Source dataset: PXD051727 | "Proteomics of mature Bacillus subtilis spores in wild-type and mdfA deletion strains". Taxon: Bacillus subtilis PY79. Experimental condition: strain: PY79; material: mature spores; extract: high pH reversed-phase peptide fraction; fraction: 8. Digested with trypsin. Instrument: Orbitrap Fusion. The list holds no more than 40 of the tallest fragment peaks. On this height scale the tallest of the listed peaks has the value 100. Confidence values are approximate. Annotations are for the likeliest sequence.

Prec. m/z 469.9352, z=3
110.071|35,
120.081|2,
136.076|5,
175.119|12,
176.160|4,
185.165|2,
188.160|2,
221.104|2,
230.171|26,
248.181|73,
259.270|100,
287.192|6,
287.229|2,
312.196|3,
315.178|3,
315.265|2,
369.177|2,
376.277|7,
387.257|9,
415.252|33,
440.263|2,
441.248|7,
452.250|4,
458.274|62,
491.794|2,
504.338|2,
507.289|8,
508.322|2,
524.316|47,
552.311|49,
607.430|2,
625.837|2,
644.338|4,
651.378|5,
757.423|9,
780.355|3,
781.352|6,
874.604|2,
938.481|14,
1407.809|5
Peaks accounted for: immonium H = 110.071, y1+ = 175.119, tag ion = 230.171, b1+ = 287.192, a2+ = 387.257, b2+ = 415.252, y4-H2O+ = 440.263, y4-NH3+ = 441.248, y4+ = 458.274, a3+ = 524.316, b3+ = 552.311, y6+ = 644.338, b4+ = 651.378, y7+ = 757.423
Leading candidate: [+229.1629]-GQHVIADPSVR - firm, 99%
Formula: C58[13C]4H103N18[15N]O18; Calculated monoisotopic mass: 1406.7833 Da; Precursor mass error: +0.3 ppm; Intensity explained: 54%; Backbone bonds with an ion: 7 of 10; Protein: Glycine--tRNA ligase beta subunit (glyS, P54381); Protein positions: 209-219; Neutral mass: 1406.784 Da